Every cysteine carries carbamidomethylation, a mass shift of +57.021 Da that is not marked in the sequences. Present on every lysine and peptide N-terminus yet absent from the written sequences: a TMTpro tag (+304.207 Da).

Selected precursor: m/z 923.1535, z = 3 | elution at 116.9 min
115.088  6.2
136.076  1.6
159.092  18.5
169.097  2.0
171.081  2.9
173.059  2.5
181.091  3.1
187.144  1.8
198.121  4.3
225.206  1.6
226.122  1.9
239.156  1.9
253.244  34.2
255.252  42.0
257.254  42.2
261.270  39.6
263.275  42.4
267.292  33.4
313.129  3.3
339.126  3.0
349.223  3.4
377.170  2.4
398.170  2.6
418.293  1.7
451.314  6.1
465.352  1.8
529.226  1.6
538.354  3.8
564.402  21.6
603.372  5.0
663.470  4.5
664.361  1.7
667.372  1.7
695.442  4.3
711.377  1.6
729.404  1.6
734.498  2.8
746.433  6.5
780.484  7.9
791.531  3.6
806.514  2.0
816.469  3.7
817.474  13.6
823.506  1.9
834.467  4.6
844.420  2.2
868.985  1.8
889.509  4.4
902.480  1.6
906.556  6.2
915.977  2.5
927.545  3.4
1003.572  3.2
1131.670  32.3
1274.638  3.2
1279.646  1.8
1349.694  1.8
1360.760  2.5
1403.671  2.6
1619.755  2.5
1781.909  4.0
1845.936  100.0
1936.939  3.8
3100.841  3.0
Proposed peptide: LQAEAWDSSESQPQDGAVLK, confident
Mods: only the fixed ones
Calculated mass: 2766.4321 Da
Share of listed intensity explained: 22%
Backbone bonds with an ion: 11 of 19
Protein: ATP-dependent RNA helicase (Ddx18, A0A9J7JSD0)
Species: Cricetulus griseus
Observed mass: 2766.439 Da
Order taken from the database: Q2-E4, D7-Q12, P13-Q14
Peaks accounted for: 451.314 y_1, 564.402 y_2, 663.470 y_3, 734.498 y_4, 791.531 y_5, 906.556 y_6, 1131.670 y_8, 418.293 b_1, 746.433 b_4, 817.474 b_5, 1003.572 b_6, 729.404 b_4-NH3, 1274.638 b_9-H2O, 1403.671 b_10-H2O, 1619.755 b_12-NH3, 159.092 W immonium

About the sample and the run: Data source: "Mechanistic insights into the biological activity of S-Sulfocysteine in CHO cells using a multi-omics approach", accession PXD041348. This sample is of Cricetulus griseus origin. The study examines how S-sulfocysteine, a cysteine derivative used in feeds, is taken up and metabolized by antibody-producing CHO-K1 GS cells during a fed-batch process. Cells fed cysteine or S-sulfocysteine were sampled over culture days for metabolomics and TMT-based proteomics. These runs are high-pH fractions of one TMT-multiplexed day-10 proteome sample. The proteins were cleaved with trypsin. Recorded on timsTOF Pro.